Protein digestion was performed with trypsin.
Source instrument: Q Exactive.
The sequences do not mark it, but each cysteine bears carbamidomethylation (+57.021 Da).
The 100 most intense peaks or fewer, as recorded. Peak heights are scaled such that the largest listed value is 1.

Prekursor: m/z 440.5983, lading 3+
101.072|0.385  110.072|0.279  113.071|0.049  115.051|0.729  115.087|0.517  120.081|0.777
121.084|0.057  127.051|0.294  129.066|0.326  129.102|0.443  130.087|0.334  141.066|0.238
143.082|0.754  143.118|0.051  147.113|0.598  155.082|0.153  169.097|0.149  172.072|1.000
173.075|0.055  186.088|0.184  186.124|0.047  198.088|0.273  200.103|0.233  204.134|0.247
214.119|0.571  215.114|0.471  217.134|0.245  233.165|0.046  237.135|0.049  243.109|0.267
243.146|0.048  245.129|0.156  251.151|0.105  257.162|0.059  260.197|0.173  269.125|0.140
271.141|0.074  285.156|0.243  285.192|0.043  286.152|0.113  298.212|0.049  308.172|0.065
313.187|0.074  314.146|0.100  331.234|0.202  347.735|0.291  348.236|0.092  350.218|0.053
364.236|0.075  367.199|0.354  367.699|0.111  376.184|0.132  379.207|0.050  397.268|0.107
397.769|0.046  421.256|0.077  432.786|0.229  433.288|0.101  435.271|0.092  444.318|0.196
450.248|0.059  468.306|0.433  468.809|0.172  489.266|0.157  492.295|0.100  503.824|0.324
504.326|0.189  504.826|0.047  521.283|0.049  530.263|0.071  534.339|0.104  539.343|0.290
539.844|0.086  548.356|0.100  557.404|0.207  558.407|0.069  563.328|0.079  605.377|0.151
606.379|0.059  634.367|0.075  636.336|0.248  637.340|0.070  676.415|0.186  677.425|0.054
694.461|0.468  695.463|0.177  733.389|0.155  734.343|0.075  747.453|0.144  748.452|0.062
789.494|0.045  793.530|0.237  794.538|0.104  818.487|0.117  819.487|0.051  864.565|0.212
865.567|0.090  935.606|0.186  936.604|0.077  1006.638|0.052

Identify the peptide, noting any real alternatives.
GGGAAAAAVHLIALK
ID confidence: 0.99
Alternative assignments: none close

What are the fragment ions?
b3 = 172.07, b2 = 115.05, y1 = 147.11, int(AAA) = 214.12, a4 = 215.11, y6 = 694.46, y1-H2O = 129.10, y9++ = 468.31, y1-NH3 = 130.09, y10++ = 503.82, y6++ = 347.74, y11++ = 539.34, imm. H = 110.07, b4 = 243.11, int(AAAA) = 285.16, y7 = 793.53, int(GAA) = 200.10, y8++ = 432.79, y8 = 864.57, y5 = 557.40, y3 = 331.23, y4 = 444.32, y10++ isotope = 504.33, y9 = 935.61, int(GGA) = 186.09, y6 isotope = 695.46, y2 = 260.20, y9++ isotope = 468.81, a5 = 286.15, y7++ = 397.27, y7 isotope = 794.54, y8++ isotope = 433.29, b5 = 314.15, y6++ isotope = 348.24, int(HLIA) = 435.27, y8 isotope = 865.57, y11++ isotope = 539.84, y9 isotope = 936.60, int(AVHL) = 421.26, int(HLI) = 364.24, int(AAAV) = 313.19, int(GAAA) = 271.14, y5 isotope = 558.41, int(AVH) = 308.17, b3 isotope = 173.08, int(VHL) = 350.22, y10 = 1006.64, int(AAVH) = 379.21, int(LIA) = 298.21, y10++ 2nd isotope = 504.83, y7++ isotope = 397.77

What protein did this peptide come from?
6,7-dimethyl-8-ribityllumazine synthase (ribH, A1B2B0), residues 138 to 152.

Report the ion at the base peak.
The ion b3 gives the peak at m/z 172.072; it corresponds to the first 3 residues (GGG), charge 1+.

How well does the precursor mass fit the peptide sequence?
The mass error is +0.7 ppm, as the calculated m/z is 440.5980.